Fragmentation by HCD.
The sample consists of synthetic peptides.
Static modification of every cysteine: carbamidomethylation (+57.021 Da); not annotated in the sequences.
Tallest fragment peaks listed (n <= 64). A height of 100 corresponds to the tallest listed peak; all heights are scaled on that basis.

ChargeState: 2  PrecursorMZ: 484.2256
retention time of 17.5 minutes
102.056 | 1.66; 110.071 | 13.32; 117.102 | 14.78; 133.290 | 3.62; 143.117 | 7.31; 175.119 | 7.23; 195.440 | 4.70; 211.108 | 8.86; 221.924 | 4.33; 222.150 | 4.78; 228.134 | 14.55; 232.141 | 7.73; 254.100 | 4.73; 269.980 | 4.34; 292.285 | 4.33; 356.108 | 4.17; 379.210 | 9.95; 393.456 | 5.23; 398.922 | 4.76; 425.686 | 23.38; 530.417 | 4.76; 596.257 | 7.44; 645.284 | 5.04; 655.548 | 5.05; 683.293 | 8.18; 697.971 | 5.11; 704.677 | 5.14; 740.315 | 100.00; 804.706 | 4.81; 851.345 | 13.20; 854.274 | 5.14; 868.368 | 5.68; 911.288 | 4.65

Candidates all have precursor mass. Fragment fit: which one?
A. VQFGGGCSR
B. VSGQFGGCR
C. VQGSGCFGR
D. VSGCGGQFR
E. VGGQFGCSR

VQGSGCFGR (C). The b and y ion matches total 4 for A, 3 for B, 8 for C, 2 for D and 2 for E.

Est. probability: 99%
Annotated peaks: {"y7+": 740.32, "y8-H2O++": 425.69, "b2+": 228.13, "y8-NH3+": 851.35, "y3+": 379.21, "b2-NH3+": 211.11, "y6+": 683.29, "y2+": 232.14, "y5+": 596.26, "y1+": 175.12, "y8+": 868.37}